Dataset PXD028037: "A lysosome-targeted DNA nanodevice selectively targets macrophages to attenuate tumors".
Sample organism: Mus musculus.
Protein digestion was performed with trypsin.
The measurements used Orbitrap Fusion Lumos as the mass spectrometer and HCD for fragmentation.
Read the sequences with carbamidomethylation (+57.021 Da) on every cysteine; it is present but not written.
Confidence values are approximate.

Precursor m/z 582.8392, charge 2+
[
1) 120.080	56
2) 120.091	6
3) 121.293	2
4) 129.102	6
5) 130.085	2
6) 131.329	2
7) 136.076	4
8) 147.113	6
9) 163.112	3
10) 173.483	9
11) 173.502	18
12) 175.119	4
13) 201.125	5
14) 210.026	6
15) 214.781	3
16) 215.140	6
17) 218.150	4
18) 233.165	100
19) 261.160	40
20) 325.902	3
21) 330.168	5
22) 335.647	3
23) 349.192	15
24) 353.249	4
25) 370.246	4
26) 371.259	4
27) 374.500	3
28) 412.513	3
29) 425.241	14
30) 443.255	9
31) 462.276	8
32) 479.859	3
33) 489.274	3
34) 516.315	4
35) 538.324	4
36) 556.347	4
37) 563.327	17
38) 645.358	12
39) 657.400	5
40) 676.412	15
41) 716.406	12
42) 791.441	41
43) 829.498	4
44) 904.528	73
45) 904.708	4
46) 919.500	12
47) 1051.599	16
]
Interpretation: LFLDITLMAK (confident, 99%)
PTMs: none
Elemental formula: C55H93N11O14S
Precursor error: +1.2 ppm
Explained intensity: 73%
Species: Mus musculus
Precursor neutral mass: 1163.664 Da
Residues the ladder does not order: none
Labelled peaks: y1 at 147.113, y2 at 218.150, y3 at 349.192, y4 at 462.276, y5 at 563.327, y6 at 676.412, y7 at 791.441, y8 at 904.528, y9 at 1051.599, b2 at 261.160, b4 at 489.274, y1-H2O at 129.102, y1-NH3 at 130.085, y2-NH3 at 201.125, a2 at 233.165, internal IT at 215.140, internal DIT at 330.168, internal LDIT at 443.255, imm. F at 120.080